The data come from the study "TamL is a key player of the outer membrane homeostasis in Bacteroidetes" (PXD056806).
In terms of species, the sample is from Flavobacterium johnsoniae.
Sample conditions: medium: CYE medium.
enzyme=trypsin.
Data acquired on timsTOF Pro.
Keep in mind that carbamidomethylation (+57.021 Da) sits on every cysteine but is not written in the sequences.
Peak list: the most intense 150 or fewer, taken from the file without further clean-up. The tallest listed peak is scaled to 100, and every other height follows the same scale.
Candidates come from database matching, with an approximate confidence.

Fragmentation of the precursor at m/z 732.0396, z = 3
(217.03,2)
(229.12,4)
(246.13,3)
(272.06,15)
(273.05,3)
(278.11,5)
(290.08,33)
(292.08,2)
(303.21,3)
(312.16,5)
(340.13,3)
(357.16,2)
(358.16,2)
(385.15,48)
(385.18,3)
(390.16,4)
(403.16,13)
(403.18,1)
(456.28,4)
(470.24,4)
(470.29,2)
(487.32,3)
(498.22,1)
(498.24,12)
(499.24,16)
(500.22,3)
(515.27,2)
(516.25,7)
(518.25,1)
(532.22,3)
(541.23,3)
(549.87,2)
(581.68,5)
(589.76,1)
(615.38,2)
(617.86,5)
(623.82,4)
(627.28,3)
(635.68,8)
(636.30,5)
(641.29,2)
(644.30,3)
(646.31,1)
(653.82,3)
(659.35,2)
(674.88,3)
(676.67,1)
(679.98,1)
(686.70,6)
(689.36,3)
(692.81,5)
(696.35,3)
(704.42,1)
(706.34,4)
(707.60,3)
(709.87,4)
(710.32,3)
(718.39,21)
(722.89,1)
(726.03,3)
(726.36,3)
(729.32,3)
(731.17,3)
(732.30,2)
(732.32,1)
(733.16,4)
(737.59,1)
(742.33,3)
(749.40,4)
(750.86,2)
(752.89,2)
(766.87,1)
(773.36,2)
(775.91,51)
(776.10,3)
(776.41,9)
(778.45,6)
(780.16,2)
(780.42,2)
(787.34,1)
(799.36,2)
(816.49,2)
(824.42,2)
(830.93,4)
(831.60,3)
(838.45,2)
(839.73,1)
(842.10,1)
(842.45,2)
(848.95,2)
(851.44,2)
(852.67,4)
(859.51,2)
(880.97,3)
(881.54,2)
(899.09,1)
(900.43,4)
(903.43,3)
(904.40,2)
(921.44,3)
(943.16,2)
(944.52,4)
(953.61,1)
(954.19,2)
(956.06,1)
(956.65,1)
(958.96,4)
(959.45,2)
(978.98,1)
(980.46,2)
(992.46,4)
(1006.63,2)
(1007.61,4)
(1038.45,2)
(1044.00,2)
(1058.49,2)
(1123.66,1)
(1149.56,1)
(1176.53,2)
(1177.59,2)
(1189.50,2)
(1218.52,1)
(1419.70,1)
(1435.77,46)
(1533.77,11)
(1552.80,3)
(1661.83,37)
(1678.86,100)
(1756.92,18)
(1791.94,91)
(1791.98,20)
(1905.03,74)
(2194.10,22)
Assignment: ECILQDSDLDKVYQNIIK
Certainty: 0.99
Monoisotopic mass: 2193.0987 Da; Backbone bonds with an ion: 10 of 17; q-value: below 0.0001; Protein: Hypothetical lipoprotein (Fjoh_4302, A5FBV5); Position in protein: 65-82; Taxon: Flavobacterium johnsoniae; Precursor neutral mass: 2193.097 Da; Order taken from the database: E1-C2, D8-D10, K11-V12, N15-K18
Assigned peaks:
- y14+, 1678.86
- y15+, 1791.94
- y16+, 1905.03
- y13++, 775.91
- b3-H2O+, 385.15
- y12+, 1435.77
- y14-NH3+, 1661.83
- b2+, 290.08
- prec+, 2194.10
- y12++, 718.39
- b2-H2O+, 272.06
- b3+, 403.16
- b4-H2O+, 498.24
- y13-NH3+, 1533.77
- y13++ M+1, 776.41
- b4+, 516.25
- y6+, 778.45
- y16-NH3++, 944.52
- b16-H2O++, 958.96
- internal DL, 229.12
- internal LDKV, 456.28
- y14-H2O++, 830.93
- prec-H2O+++, 726.03
- b5+, 644.30
- prec-NH3+++, 726.36
- b5-NH3+, 627.28
- y11++, 674.88
- y4+, 487.32
- y5+, 615.38
- y4-NH3+, 470.29
- internal CILQ, 515.27
- b10+, 1189.50
- b16-NH3++, 959.45